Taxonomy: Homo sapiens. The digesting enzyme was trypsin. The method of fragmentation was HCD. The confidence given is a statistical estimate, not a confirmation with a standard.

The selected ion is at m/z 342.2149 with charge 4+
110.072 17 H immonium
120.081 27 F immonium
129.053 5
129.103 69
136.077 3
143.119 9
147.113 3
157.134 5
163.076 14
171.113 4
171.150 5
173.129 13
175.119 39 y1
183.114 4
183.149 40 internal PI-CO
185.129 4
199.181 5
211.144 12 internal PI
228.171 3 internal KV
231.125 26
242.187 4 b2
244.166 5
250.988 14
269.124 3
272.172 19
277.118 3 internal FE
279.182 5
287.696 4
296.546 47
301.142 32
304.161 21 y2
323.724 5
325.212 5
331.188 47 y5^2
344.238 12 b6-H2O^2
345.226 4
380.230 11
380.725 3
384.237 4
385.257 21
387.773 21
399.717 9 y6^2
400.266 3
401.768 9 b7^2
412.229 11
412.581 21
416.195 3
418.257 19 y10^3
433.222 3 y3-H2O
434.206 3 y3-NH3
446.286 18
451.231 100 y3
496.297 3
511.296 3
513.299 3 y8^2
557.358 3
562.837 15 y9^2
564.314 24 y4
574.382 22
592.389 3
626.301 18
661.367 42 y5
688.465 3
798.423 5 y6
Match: IKVVKHPIFER [firm, 99%]
PTMs: none
Molecular formula: C65H108N18O14
Calculated mass: 1364.8292 Da
Order not shown by the fragments: V4-K5